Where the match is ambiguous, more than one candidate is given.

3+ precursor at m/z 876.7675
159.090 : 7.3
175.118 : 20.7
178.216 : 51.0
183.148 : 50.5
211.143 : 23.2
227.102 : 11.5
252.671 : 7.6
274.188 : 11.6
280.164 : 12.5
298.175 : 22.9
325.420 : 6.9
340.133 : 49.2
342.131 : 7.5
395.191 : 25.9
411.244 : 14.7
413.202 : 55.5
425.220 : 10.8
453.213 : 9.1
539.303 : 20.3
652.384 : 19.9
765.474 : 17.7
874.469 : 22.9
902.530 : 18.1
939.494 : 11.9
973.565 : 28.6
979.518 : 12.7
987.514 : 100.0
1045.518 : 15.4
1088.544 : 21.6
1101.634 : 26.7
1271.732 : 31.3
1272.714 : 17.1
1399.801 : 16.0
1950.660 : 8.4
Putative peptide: C(pyrocam)VPLSDPESNFQGLQAHLLQHVR
Estimated probability: 70%
Observed mass: 2627.281 Da
Peak annotations:
y1 175.118
internal-PL-CO 183.148
internal-PL 211.143
internal-PE 227.102
y2 274.188
internal-PLS-H2O 280.164
internal-PLS 298.175
b3 340.133
internal-DPE 342.131
y3 411.244
internal-PLSD 413.202
a4 425.220
b4 453.213
y4 539.303
y5 652.384
y6 765.474
y15 2+ 874.469
y7 902.530
y8 973.565
y17 2+ 987.514
y19 2+ 1088.544
y9 1101.634
y11 1271.732
y12 1399.801

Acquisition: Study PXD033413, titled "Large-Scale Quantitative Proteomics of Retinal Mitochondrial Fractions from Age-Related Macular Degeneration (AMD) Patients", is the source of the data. Derived from Homo sapiens. The sample: material: retinal pigment epithelium, organelle-enriched fraction; clinical group: early AMD (Minnesota Grading System stage 2). Protease: trypsin. The instrument was Orbitrap Fusion Lumos.